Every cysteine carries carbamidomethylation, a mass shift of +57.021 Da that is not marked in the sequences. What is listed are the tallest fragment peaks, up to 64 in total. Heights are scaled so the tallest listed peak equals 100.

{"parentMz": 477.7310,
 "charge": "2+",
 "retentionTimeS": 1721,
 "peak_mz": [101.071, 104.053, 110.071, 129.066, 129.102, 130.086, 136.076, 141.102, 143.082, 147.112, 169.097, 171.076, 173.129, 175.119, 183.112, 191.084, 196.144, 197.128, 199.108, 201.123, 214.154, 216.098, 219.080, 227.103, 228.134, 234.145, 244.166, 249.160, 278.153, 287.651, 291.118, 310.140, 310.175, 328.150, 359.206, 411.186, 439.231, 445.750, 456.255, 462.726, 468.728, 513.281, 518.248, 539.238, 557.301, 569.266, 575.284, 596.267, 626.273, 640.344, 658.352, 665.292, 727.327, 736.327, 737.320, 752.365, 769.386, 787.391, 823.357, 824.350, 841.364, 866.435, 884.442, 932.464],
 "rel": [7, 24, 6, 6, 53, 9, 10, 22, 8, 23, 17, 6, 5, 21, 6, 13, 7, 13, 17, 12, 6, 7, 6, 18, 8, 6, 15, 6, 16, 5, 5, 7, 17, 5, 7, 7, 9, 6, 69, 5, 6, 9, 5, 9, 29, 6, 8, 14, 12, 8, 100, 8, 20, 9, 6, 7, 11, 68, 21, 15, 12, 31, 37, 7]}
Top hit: INTSGGDYK [0.99]
Precursor error: +2.1 ppm | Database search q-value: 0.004 | Source protein: Transgelin (g.23693, A0A1B6ENS4) | Order not shown by the fragments: G5-D7
What each peak is:
y1 147.112
y2 310.175
y5 539.238
y6 626.273
y7 727.327
y8 841.364
b2 228.134
y1-H2O 129.102
y1-NH3 130.086
y8-H2O 823.357
y8-NH3 824.350
precursor-H2O++ 468.728
imm. Y 136.076
Further peaks fit a co-eluting peptide: APETTPPSR (2+, m/z 478.25): b2 169.097, y1 175.119, y3 359.206, y4 456.255, y5 557.301, y6 658.352, y7 787.391, y8 884.442

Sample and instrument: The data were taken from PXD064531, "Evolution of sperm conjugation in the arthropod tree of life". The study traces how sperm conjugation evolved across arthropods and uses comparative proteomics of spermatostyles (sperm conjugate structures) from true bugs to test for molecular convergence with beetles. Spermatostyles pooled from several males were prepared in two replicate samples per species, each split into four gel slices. Digestion was done with trypsin. The mass spectrometer used for acquisition was Orbitrap Fusion Lumos.